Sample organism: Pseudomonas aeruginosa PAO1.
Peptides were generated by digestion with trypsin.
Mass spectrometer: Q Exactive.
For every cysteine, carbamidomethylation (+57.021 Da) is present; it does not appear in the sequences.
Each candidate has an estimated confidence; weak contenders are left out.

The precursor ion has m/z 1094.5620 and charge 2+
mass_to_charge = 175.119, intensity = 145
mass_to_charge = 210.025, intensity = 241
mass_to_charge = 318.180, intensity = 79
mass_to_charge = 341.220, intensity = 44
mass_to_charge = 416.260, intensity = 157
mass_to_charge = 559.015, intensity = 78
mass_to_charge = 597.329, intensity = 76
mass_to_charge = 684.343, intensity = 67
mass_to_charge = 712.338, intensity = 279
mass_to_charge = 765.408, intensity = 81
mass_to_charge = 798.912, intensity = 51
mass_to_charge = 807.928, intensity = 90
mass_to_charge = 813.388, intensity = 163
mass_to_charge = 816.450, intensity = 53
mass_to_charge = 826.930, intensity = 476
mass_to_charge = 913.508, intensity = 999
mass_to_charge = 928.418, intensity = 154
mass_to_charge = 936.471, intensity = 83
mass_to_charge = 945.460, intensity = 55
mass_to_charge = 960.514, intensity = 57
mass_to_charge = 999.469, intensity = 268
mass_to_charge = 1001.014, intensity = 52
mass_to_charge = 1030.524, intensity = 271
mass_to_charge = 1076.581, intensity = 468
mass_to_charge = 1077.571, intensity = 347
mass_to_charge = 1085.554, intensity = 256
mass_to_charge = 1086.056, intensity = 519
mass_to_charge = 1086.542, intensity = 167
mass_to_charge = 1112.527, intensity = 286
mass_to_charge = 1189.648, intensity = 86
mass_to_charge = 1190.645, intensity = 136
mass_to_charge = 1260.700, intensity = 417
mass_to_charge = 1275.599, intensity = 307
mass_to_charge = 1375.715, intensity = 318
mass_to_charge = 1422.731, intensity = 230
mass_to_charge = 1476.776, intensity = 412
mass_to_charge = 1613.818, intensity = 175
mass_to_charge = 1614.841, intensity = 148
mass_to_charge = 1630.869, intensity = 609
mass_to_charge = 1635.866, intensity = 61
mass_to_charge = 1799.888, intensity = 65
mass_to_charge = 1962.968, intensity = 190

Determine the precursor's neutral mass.
2187.109 Da, found by subtracting 1.00728 from the m/z and multiplying the difference by 2.

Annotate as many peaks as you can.
m/z 175.119: y1 +R
m/z 416.260: y4 +GAL
m/z 816.450: y8
m/z 913.508: y9 +P
m/z 1076.581: y10 +Y
m/z 1189.648: y11 +L
m/z 1260.700: y12 +A
m/z 1375.715: y13 +D
m/z 1476.776: y14 +T
m/z 1613.818: y15 +H
m/z 1799.888: y17 +GE
m/z 318.180: b3 +VAF
m/z 712.338: b7
m/z 813.388: b8 +T
m/z 928.418: b9 +D
m/z 999.469: b10 +A
m/z 1112.527: b11 +L
m/z 1275.599: b12 +Y
m/z 798.912: y15-NH3^2
m/z 684.343: a7
m/z 1085.554: prec-H2O^2
m/z 1086.056: prec-NH3^2

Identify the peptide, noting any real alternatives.
VAFAGEHTDALYPGTIEGALR, 0.90

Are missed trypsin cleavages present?
Zero.